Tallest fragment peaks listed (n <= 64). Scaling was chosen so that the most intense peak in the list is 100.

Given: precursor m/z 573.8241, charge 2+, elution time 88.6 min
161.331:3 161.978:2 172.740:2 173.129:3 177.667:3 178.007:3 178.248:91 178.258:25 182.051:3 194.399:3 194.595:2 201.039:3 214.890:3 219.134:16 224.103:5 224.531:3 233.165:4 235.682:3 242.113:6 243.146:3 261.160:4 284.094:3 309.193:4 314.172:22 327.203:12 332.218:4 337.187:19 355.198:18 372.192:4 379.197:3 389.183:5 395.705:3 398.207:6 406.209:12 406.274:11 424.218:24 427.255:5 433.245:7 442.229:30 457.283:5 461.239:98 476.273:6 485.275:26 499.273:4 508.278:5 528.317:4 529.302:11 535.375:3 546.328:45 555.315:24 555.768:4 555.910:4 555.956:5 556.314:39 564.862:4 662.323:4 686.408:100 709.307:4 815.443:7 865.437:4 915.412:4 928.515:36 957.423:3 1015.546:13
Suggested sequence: FLAELPGSLSL
Assignment confidence: 99%
Bonds covered: 6 of 10
Protein match: Zinc finger protein PLAGL2 (PLAGL2, Q9UPG8)
Position in protein: 362-372
Precursor neutral mass: 1145.634 Da
Stretches of unproven order: F1-L2, A3-E4, L5-P6, G7-S8
Labelled peaks:
161.331 3 none
161.978 2 none
172.740 2 none
173.129 3 none
177.667 3 none
178.007 3 none
178.248 91 none
178.258 25 none
182.051 3 none
194.399 3 none
194.595 2 none
201.039 3 none
214.890 3 none
219.134 16 y2
224.103 5 PGS-H2O internal
224.531 3 none
233.165 4 a2
235.682 3 none
242.113 6 PGS internal
243.146 3 b2-H2O
261.160 4 b2
284.094 3 none
309.193 4 none
314.172 22 LAE internal
327.203 12 none
332.218 4 y3
337.187 19 none
355.198 18 LPGS internal
372.192 4 none
379.197 3 none
389.183 5 none
395.705 3 none
398.207 6 none
406.209 12 none
406.274 11 none
424.218 24 none
427.255 5 LAEL internal
433.245 7 a4
442.229 30 PGSLS internal
457.283 5 none
461.239 98 b4
476.273 6 y5
485.275 26 none
499.273 4 none
508.278 5 none
528.317 4 none
529.302 11 none
535.375 3 none
546.328 45 none
555.315 24 y6-H2O
555.768 4 none
555.910 4 none
555.956 5 none
556.314 39 b5-H2O
564.862 4 none
662.323 4 none
686.408 100 y7
709.307 4 none
815.443 7 none
865.437 4 none
915.412 4 none
928.515 36 b9
957.423 3 none
1015.546 13 b10

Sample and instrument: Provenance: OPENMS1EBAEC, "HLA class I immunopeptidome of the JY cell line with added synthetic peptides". In terms of species, the sample is from Homo sapiens. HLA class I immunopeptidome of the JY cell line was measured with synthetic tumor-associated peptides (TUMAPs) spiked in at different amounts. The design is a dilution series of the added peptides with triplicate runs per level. Conditions of this sample: strain: JY cell line. The analysis was done without digesting the sample with a protease. Spectra were acquired by CID fragmentation.